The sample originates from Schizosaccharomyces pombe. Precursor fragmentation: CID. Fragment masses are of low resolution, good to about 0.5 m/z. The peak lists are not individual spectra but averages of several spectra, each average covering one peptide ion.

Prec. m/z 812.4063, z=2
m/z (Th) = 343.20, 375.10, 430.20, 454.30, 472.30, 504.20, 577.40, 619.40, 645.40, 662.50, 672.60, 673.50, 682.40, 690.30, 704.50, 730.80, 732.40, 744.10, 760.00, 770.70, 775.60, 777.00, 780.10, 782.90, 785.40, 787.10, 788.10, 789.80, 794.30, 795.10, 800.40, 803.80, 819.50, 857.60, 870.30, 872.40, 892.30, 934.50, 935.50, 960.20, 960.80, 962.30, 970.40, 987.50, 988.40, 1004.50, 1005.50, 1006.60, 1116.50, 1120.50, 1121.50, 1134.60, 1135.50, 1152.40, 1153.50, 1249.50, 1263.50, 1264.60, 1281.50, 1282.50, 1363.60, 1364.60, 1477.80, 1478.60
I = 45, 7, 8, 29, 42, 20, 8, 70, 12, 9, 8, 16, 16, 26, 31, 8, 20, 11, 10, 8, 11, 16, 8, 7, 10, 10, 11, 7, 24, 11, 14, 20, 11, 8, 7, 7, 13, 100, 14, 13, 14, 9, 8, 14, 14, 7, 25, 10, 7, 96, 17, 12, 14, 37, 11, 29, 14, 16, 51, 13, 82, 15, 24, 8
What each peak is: 343.20 is y3, 472.30 is y4, 619.40 is y5, 732.40 is y6, 819.50 is y7, 934.50 is y8, 1120.50 is y9, 1249.50 is y10, 1363.60 is y11, 682.40 is y11²⁺, 375.10 is b3, 504.20 is b4, 690.30 is b5, 892.30 is b7, 1005.50 is b8, 1152.40 is b9, 1281.50 is b10, 1477.80 is b12, 454.30 is y4-H2O, 987.50 is b8-H2O, 1135.50 is b9-NH3, 1263.50 is b10-H2O, 1264.60 is b10-NH3, 935.50 is y8+i, 1006.60 is b8+i, 1121.50 is y9+i, 1153.50 is b9+i, 1282.50 is b10+i, 1364.60 is y11+i
Interpretation: FINEWDSIFEPVK
Certainty: almost certain
Competing matches: none
Formula: C78H110N16O22 | Monoisotopic mass: 1622.7981 Da | From protein: FACT complex subunit spt16 (spt16, O94267) | Position in protein: 145-157 | Taxon: Schizosaccharomyces pombe